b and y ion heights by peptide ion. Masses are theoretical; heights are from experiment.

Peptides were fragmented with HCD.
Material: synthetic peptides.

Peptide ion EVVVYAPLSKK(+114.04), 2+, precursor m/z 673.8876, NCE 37
229.118	68	b2
328.187	38	b3
343.713	6	y5(2+)
389.251	20	y2
427.255	6	b4
476.283	38	y3
589.367	7	y4
686.420	100	y5
757.457	37	y6
920.520	41	y7
1019.588	16	y8
1118.657	6	y9

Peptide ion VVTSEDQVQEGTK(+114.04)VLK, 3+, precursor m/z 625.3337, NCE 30
147.113	27	y1
199.144	73	b2
260.197	16	y2
300.192	8	b3
359.265	15	y3
601.403	9	y4
679.867	12	y11(2+)
702.451	10	y5
744.389	13	y12(2+)
759.352	11	b7
759.472	63	y6
787.905	20	y13(2+)
838.429	100	y14(2+)
858.420	6	b8
887.963	11	y15(2+)
888.515	84	y7
1016.573	84	y8
1115.642	38	y9
1243.700	10	y10
1358.727	9	y11

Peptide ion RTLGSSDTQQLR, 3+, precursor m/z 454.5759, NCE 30
175.119	45	y1
214.634	3	b4(2+)
258.156	12	b2
272.664	3	y4(2+)
288.203	39	y2
323.188	9	y5(2+)
371.240	27	b3
409.704	11	b8(2+)
416.262	92	y3
428.262	63	b4
515.294	59	b5
544.320	80	y4
602.326	34	b6
645.368	61	y5
717.353	100	b7
760.395	21	y6
818.400	10	b8
847.427	6	y7
946.459	4	b9
1074.517	3	b10

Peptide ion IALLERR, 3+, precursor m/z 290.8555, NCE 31
166.114	34	y2(2+)
175.119	58	y1
185.128	20	b2
230.635	2	y3(2+)
287.177	18	y4(2+)
298.213	3	b3
331.220	9	y2
343.719	44	y5(2+)
379.238	100	y6(2+)
460.263	5	y3
573.347	11	y4

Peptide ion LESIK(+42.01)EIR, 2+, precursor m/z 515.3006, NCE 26
175.119	6	y1
243.134	42	b2
288.203	7	y2
294.179	2	y4(2+)
330.166	8	b3
350.721	3	y5(2+)
394.237	15	y6(2+)
417.246	11	y3
458.759	2	y7(2+)
587.351	29	y4
700.435	10	y5
787.467	100	y6
916.510	14	y7

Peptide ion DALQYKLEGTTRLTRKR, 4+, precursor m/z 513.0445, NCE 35
175.119	27	y1
187.071	64	b2
300.155	20	b3
303.214	4	y2
363.560	27	y9(3+)
406.574	7	y10(3+)
428.214	5	b4
444.269	24	y11(3+)
486.967	45	y12(3+)
541.321	100	y13(3+)
544.836	42	y9(2+)
584.008	31	y14(3+)
609.357	49	y10(2+)
621.702	45	y15(3+)
625.686	4	b16(3+)
665.899	78	y11(2+)
729.947	29	y12(2+)
811.478	22	y13(2+)
875.508	2	y14(2+)

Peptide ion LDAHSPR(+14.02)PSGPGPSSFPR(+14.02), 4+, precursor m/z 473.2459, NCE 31
143.597	2	y2(2+)
189.135	9	y1
217.132	2	y3(2+)
229.118	5	b2
286.187	35	y2
352.690	10	y6(2+)
396.212	2	b7(2+)
433.256	14	y3
437.214	8	b4
444.738	4	b8(2+)
488.254	2	b9(2+)
501.754	1	y10(2+)
516.765	39	b10(2+)
520.288	35	y4
524.246	7	b5
565.291	2	b11(2+)
593.802	100	b12(2+)
607.320	38	y5
685.844	3	b14(2+)
704.373	4	y6
727.381	2	y14(2+)
761.394	4	y7
791.416	1	b7
1032.522	2	b10

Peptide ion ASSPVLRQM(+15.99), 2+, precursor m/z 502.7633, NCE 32
159.076	7	b2
166.053	14	y1
294.112	2	y2
331.686	2	y5(2+)
380.213	100	y6(2+)
423.729	13	y7(2+)
442.230	3	b5
450.213	23	y3
467.245	2	y8(2+)
563.297	71	y4
662.365	43	y5
759.418	61	y6
839.473	2	b8
846.450	14	y7
933.482	2	y8

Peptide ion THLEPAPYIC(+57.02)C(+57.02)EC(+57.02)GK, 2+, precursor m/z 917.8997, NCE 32
147.113	3	y1
204.134	4	y2
239.114	100	b2
352.198	70	b3
364.165	10	y3
481.241	46	b4
649.330	8	b6
653.238	10	y5
813.269	23	y6
867.376	4	y14(2+)
926.353	10	y7
1186.469	38	y9
1257.506	10	y10
1354.559	60	y11
1483.601	11	y12
1596.686	8	y13

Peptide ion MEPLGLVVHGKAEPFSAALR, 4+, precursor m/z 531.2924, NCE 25
261.090	26	b2
359.240	2	y3
381.219	5	y7(2+)
430.277	3	y4
517.309	6	y5
551.314	10	y16(3+)
573.817	2	y11(2+)
589.009	4	y17(3+)
621.360	100	y18(3+)
642.346	4	y12(2+)
664.378	2	y6
691.881	3	y13(2+)
740.401	1	b7
741.415	4	y14(2+)
761.430	4	y7
826.468	11	y16(2+)
883.010	3	y17(2+)
961.510	1	y9

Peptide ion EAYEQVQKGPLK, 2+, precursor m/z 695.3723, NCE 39
147.113	31	y1
201.087	49	b2
260.197	10	y2
357.250	26	y3
364.150	15	b3
414.271	100	y4
449.279	1	y8(2+)
493.193	8	b4
513.801	4	y9(2+)
542.366	51	y5
595.332	4	y10(2+)
621.251	3	b5
670.425	24	y6
720.320	2	b6
769.493	41	y7
897.552	21	y8
1026.594	27	y9
1033.495	3	b9
1189.658	8	y10

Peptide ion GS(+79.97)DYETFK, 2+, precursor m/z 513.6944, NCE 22
147.113	47	y1
225.027	19	b2
294.181	33	y2
340.054	4	b3
395.229	62	y3
401.685	9	y6(2+)
524.271	78	y4
687.335	100	y5
802.362	57	y6